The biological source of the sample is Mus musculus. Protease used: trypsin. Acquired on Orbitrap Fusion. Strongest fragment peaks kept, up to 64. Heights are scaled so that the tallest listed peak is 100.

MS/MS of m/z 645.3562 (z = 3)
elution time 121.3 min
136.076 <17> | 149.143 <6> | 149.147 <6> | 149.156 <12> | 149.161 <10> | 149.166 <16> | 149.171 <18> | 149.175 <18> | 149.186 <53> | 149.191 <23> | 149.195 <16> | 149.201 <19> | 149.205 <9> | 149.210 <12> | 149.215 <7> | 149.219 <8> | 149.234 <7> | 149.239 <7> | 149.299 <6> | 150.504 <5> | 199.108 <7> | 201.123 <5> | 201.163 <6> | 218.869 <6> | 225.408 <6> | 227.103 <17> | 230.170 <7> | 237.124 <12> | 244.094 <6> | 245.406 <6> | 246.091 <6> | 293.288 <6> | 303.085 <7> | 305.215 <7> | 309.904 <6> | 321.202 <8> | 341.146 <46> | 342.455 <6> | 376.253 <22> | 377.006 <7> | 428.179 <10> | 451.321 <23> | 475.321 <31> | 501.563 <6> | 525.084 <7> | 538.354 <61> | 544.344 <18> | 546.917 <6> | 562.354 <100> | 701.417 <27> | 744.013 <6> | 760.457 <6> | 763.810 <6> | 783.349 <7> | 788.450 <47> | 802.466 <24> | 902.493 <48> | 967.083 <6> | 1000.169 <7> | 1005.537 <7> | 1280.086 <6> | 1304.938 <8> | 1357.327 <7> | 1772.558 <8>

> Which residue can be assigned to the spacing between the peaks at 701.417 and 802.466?
The separation is 101.049, consistent with threonine (T) at residue mass 101.048.

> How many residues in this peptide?
Number of residues: 12.

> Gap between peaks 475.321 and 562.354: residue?
Spacing 87.033 -> serine (S), residue mass 87.032.

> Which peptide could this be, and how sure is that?
(tmtpro)-AVSPENMVTYSK(tmtpro)
Posterior probability: 0.99
Not ruled out: nothing close

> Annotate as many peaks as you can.
136.076 immonium Y, 199.108 internal PE-CO, 201.123 internal VT, 227.103 internal PE, 244.094 internal EN, 246.091 internal NM, 305.215 tag ion, 341.146 internal PEN, 376.253 b1+, 428.179 internal SPEN, 451.321 y1+, 475.321 b2+, 538.354 y2+, 544.344 b3-H2O+, 562.354 b3+, 701.417 y3+, 760.457 a5+, 788.450 b5+, 802.466 y4+, 902.493 b6+

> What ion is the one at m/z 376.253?
m/z 376.253 is assigned as b1+, that is, the first residue (A), charge 1+.

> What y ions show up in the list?
y1, y2, y3 and y4.